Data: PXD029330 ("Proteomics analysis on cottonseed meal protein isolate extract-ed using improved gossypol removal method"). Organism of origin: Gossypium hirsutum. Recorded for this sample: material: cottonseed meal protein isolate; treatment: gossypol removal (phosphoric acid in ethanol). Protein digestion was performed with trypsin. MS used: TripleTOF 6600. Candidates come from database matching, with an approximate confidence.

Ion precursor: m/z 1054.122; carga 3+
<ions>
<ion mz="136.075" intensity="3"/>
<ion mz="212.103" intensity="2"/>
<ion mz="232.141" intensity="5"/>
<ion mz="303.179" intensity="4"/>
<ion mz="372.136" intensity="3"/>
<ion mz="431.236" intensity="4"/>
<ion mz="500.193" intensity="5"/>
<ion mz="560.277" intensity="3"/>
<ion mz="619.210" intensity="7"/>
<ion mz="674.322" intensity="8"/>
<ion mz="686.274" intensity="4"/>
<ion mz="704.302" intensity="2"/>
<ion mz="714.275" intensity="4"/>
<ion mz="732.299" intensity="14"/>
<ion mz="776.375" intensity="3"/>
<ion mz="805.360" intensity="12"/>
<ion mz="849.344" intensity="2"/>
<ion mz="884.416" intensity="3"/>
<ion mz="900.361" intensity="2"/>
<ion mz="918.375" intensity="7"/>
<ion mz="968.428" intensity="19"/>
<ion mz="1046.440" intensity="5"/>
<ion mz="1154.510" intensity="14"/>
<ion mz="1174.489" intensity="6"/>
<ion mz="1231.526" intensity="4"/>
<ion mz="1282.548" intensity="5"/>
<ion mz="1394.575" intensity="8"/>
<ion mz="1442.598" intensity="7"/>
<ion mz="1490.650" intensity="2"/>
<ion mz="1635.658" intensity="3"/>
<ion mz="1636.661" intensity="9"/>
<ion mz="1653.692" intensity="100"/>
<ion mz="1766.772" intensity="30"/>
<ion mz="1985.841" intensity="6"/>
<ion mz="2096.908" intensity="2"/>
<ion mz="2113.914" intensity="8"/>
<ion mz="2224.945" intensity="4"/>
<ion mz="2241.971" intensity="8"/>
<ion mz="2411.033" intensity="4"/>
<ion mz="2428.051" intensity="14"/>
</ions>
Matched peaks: 232.141: y2 +GR, 303.179: y3 +A, 431.236: y4 +Q, 560.277: y5 +E, 674.322: y6 +N, 805.360: y7 +M, 968.428: y8 +Y, 1154.510: y9 +W, 1282.548: y10 +Q, 1442.598: y11 +C[+57.0215], 1653.692: y13 +PN, 1766.772: y14 +L, 619.210: b5, 732.299: b6 +I, 918.375: b7 +W, 1046.440: b8 +Q, 1174.489: b9 +Q, 1231.526: b10 +G, 1394.575: b11 +Y, 1635.658: y13-H2O, 1636.661: y13-NH3, 2096.908: y17-H2O, 2224.945: y18-H2O, 2411.033: y19-H2O, 714.275: b6-H2O, 900.361: b7-H2O, 1490.650: b12-NH3, 704.302: a6, 212.103: internal-PN, 372.136: internal-PNC[+57.0215], 500.193: internal-PNC[+57.0215]Q, 686.274: internal-PNC[+57.0215]QW, 136.075: imm Y
What it could be:
  SC[+57.0215]QDQIWQQGYLPNC[+57.0215]QWYMNEQAGR: 0.99
PTMs: carbamidomethylation on C2 and carbamidomethylation on C15
Molecular formula: C135H194N40O43S3
Calculated monoisotopic mass: 3159.3386 Da
Source protein: 2S albumin seed storage protein (LOC107959765, A0A1U8PKJ6)
Position in protein: 40-64
Stretches of unproven order: S1-Q5, P13-N14, G24-R25